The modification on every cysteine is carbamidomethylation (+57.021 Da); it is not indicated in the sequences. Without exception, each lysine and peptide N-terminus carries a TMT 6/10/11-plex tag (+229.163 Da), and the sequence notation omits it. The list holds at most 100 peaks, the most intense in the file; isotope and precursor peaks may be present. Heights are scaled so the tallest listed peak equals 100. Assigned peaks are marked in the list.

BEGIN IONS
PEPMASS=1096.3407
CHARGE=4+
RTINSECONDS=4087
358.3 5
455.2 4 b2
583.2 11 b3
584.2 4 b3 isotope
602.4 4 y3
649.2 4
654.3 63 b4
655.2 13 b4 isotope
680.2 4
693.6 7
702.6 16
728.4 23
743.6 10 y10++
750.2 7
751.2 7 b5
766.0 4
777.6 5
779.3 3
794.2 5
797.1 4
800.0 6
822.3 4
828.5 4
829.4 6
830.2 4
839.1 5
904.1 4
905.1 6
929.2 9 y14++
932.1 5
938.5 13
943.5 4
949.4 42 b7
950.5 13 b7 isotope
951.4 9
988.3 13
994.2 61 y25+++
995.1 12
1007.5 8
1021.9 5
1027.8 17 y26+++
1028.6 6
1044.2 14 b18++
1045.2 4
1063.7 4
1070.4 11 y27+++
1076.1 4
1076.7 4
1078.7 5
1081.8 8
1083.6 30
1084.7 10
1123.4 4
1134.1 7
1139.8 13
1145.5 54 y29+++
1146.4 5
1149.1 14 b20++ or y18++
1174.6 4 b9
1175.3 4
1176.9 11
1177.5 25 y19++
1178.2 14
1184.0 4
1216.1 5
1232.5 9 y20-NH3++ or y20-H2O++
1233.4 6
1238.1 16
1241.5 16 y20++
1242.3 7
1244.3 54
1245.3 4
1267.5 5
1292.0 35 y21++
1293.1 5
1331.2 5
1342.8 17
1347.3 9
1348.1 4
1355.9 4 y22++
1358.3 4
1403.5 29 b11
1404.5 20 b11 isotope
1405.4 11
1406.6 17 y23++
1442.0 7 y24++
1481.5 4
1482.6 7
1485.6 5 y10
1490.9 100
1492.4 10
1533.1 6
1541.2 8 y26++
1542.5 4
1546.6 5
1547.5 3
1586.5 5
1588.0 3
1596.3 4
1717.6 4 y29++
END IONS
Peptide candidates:
1. QPQAPPTPQQTPATQTQGLPTQAQATPQHQQQHLLK (very strong, 99%)
Modifications: only the fixed ones
Monoisotopic mass: 4381.3297 Da
Intensity explained: 46%
Protein match: AP2-associated protein kinase 1 (Aak1, Q3UHJ0)
Residues: 435-470

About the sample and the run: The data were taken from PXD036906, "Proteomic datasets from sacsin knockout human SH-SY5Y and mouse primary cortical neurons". The sample comes from Mus musculus. Peptides were generated by digestion with trypsin. The method of fragmentation was CID. Fragments were measured at unit resolution, so match them within 0.5 m/z.